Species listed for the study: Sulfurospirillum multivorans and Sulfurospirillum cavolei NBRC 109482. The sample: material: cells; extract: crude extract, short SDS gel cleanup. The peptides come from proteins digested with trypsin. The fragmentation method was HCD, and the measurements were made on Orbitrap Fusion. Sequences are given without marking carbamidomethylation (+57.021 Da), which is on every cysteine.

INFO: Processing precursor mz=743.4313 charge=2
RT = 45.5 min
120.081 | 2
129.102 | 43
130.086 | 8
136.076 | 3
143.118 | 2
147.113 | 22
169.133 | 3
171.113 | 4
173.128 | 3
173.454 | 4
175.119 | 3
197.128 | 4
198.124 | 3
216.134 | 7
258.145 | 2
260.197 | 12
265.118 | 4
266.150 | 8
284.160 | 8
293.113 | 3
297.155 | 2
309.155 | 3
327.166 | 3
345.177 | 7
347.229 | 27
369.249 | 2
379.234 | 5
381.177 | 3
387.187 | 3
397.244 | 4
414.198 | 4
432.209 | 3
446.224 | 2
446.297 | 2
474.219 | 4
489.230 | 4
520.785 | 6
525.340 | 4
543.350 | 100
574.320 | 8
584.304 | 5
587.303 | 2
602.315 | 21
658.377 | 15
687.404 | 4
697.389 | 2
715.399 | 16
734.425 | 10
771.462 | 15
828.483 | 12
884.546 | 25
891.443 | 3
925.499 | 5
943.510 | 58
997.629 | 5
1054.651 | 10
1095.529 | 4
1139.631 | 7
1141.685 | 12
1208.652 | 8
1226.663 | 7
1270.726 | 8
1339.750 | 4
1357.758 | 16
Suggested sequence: KSESGIIIDPVSIK
Conf.: 0.99
Calculated mass: 1484.8450 Da; Error: +2.0 ppm; Intensity explained: 91%; Bonds covered: 13 of 13; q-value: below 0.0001; Neutral mass: 1484.848 Da
Explained peaks: y1-H2O = 129.10; y1-NH3 = 130.09; GI-CO internal = 143.12; y1 = 147.11; PV-CO internal = 169.13; GI internal = 171.11; PV internal = 197.13; b2-H2O = 198.12; b2 = 216.13; SGI internal = 258.15; y2 = 260.20; PVS-H2O internal = 266.15; PVS internal = 284.16; b3-H2O = 327.17; b3 = 345.18; y3 = 347.23; ESGI internal = 387.19; PVSI internal = 397.24; b4-H2O = 414.20; b4 = 432.21; y4 = 446.30; b5 = 489.23; b10^2 = 520.79; y5-H2O = 525.34; y5 = 543.35; a6 = 574.32; b6-H2O = 584.30; b6 = 602.32; y6 = 658.38; a7 = 687.40; b7-H2O = 697.39; b7 = 715.40; precursor-H2O^2 = 734.43; y7 = 771.46; b8 = 828.48; y8 = 884.55; b9-H2O = 925.50; b9 = 943.51; y9 = 997.63; y10 = 1054.65; b11 = 1139.63; y11 = 1141.69; b12-H2O = 1208.65; b12 = 1226.66; y12 = 1270.73; b13 = 1339.75; y13 = 1357.76